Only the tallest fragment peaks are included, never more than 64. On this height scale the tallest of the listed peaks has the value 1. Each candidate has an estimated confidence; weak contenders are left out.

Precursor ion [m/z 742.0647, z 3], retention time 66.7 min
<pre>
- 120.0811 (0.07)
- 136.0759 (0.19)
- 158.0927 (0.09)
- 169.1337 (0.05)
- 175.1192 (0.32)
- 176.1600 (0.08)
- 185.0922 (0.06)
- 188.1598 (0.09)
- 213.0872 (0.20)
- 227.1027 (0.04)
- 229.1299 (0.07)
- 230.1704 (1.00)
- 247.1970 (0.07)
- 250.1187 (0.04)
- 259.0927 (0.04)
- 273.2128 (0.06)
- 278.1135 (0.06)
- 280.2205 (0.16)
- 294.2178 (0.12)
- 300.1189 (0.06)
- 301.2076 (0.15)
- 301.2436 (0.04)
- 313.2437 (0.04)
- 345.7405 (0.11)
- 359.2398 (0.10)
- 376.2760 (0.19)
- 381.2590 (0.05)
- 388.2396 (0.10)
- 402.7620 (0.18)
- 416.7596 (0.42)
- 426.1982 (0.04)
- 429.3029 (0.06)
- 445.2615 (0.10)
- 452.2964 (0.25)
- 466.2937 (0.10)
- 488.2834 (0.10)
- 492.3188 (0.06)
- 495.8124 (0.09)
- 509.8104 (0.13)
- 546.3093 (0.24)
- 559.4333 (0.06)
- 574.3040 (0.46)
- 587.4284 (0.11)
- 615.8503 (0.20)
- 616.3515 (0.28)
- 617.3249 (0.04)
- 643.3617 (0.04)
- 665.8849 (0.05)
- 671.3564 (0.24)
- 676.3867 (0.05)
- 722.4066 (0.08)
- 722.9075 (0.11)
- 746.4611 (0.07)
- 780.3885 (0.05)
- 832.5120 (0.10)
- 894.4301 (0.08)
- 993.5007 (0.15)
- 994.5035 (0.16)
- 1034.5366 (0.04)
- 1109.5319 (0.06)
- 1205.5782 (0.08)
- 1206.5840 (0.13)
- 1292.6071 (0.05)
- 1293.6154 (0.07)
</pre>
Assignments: imm. Y = 136.0759; y1-NH3 = 158.0927; y1 = 175.1192; y2-NH3 = 229.1299; intact tag = 230.1704; b1++ = 294.2178; SPD internal = 300.1189; y3 = 359.2398; b3++ = 416.7596; PDVN internal = 426.1982; b4++ = 466.2937; y4 = 488.2834; b5++ = 509.8104; a1 = 559.4333; b1 = 587.4284; b7++ = 615.8503; b7++ M+1 = 616.3515; y5 = 617.3249; b9++ = 722.4066; b9++ M+1 = 722.9075; y6 = 780.3885; b3 = 832.5120; y7 = 894.4301; y8 = 993.5007; y8 M+1 = 994.5035; y10 = 1205.5782; y10 M+1 = 1206.5840; y11 = 1292.6071; y11 M+1 = 1293.6154
First choice: [TMT6plex]-K[TMT6plex]MNVSPDVNYEELAR as its M+1 isotope
Certainty: 0.90
Competing matches: none
Modified residues: a TMT 6/10/11-plex tag on the N-terminus and a TMT 6/10/11-plex tag on K1 | Elemental formula: C91[13C]8H161N23[15N]2O30S | Theoretical neutral mass: 2222.1771 Da | Bonds covered: 11 of 14 | From protein: 26S proteasome regulatory subunit 6A (Psmc3, O88685) | Residues: 375-389 | Order taken from the database: M2-N3, P6-D7, L13-A14

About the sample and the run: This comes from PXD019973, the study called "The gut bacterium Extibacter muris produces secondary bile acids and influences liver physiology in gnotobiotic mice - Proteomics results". Derived from Mus musculus. Conditions of this sample: material: liver. Digestion protease: trypsin. What were the spectra measured on? Q Exactive HF.